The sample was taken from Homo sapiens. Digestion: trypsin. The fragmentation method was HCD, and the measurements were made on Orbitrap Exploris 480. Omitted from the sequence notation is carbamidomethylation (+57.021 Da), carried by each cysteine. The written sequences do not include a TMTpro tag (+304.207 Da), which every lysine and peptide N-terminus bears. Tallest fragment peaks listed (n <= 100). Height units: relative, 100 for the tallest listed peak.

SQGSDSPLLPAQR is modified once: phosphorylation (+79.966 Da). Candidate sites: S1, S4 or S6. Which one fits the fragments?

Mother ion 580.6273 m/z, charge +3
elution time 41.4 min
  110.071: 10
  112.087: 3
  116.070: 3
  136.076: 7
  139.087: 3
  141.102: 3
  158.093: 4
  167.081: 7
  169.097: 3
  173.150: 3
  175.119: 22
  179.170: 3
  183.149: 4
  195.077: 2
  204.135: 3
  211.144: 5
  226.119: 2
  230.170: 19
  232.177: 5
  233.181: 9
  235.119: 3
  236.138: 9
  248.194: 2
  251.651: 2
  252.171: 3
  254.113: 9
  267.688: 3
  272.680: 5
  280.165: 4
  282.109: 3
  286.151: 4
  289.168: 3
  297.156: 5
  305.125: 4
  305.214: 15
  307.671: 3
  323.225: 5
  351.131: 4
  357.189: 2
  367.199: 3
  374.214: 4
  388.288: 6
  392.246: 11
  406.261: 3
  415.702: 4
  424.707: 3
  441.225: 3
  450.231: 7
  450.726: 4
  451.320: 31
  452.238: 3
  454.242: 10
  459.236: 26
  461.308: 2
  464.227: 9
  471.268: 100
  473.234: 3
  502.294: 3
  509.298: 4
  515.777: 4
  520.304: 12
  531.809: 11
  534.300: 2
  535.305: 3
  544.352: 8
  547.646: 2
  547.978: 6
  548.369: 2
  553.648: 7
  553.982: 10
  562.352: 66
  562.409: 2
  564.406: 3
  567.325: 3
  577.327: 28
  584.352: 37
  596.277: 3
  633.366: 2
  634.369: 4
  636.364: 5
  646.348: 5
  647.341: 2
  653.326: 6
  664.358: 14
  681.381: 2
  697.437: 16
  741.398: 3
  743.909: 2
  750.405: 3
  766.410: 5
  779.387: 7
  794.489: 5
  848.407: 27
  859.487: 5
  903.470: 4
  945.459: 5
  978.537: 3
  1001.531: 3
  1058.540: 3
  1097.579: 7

Site assignment: S6 (SQGSDS(ph)PLLPAQR). Fits S6, not S4: b4 at 664.358 and b5 at 779.387. The assignment to S6 agrees with b2 at 520.304, b3 at 577.327 and b4 at 664.358, while the assignment to S1 does not.

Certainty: firm
Peak labels: [(175.119, "y1"), (374.214, "y3"), (471.268, "y4"), (236.138, "y4 2+"), (584.352, "y5"), (697.437, "y6"), (794.489, "y7"), (392.246, "b1"), (520.304, "b2"), (577.327, "b3"), (664.358, "b4"), (779.387, "b5"), (158.093, "y1-NH3"), (286.151, "y2-NH3"), (357.189, "y3-NH3"), (454.242, "y4-NH3"), (567.325, "y5-NH3"), (978.537, "y9-H3PO4"), (502.294, "b2-H2O"), (646.348, "b4-H2O"), (848.407, "b6-H3PO4"), (945.459, "b7-H3PO4"), (1058.540, "b8-H3PO4"), (636.364, "a4"), (141.102, "internal PA-CO"), (169.097, "internal PA"), (183.149, "internal PL-CO"), (211.144, "internal PL"), (297.156, "internal PAQ"), (112.087, "immonium R-NH3"), (305.214, "whole tag")]